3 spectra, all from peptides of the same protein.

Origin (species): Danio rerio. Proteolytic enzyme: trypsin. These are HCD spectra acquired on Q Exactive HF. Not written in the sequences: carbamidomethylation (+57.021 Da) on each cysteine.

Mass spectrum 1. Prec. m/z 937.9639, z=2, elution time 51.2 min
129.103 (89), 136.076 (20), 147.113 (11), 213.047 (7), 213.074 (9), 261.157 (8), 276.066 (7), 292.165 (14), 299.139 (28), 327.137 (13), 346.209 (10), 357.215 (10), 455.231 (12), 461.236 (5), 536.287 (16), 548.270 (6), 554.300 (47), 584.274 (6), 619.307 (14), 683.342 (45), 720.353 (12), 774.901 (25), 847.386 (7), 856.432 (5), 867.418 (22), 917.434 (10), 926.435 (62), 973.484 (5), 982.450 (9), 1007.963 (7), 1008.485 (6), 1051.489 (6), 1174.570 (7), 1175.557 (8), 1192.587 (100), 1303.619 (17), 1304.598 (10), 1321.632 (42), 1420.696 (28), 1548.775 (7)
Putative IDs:
1) YYKVEPLDFTGTDAQK | 99%
Fragment assignments: 129.103 [y1-H2O+]; 136.076 [imm Y]; 147.113 [y1+]; 292.165 [int YK]; 299.139 [a2+]; 327.137 [b2+]; 346.209 [y3+]; 357.215 [int KVE]; 455.231 [b3+]; 461.236 [y4+]; 536.287 [b4-H2O+]; 548.270 [y10++]; 554.300 [b4+]; 619.307 [y6+]; 683.342 [b5+]; 720.353 [y7+]; 774.901 [y14++]; 856.432 [y15++]; 867.418 [y8+]; 982.450 [y9+]; 1174.570 [y11-H2O+]; 1175.557 [y11-NH3+]; 1192.587 [y11+]; 1303.619 [y12-H2O+]; 1304.598 [y12-NH3+]; 1321.632 [y12+]; 1420.696 [y13+]

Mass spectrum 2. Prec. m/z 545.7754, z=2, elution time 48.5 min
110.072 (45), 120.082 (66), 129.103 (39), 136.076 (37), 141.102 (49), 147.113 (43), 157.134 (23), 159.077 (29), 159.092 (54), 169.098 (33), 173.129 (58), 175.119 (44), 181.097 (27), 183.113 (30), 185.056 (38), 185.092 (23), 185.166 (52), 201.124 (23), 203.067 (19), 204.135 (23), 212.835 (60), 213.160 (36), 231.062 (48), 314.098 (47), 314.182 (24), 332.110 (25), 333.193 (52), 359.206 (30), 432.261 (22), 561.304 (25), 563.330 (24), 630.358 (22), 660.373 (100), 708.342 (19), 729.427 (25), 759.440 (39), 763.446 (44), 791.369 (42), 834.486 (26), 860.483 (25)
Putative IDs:
1) DDTVVEVWK | 99%
Fragment assignments: 129.103 [y1-H2O+]; 147.113 [y1+]; 159.092 [imm W]; 203.067 [a2+]; 231.062 [b2+]; 314.098 [b3-H2O+]; 332.110 [b3+]; 333.193 [y2+]; 432.261 [y3+]; 561.304 [y4+]; 660.373 [y5+]; 759.440 [y6+]; 860.483 [y7+]

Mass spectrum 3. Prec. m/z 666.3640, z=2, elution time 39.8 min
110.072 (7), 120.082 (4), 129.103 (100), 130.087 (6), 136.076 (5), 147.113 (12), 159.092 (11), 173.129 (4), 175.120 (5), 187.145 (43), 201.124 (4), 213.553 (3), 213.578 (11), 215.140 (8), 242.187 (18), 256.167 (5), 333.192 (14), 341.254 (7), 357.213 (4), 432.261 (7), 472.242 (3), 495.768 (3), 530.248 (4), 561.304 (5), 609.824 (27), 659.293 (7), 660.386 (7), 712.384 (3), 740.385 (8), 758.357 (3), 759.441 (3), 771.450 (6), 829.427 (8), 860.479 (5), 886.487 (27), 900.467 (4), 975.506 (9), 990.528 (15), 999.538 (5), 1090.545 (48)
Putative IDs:
1) LKDDTVVEVWK | 99%
Fragment assignments: 129.103 [y1-H2O+]; 130.087 [y1-NH3+]; 147.113 [y1+]; 159.092 [imm W]; 242.187 [b2+]; 333.192 [y2+]; 357.213 [b3+]; 432.261 [y3+]; 472.242 [b4+]; 561.304 [y4+]; 609.824 [y10++]; 759.441 [y6+]; 900.467 [b8+]; 999.538 [b9+]; 1090.545 [y9+]

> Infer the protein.
Beta-hexosaminidase (hexb, A2BHD8).

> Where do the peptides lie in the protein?
LKDDTVVEVWK (398-408), DDTVVEVWK (400-408), YYKVEPLDFTGTDAQK (446-461).

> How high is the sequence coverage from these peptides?
27/541 residues (5%).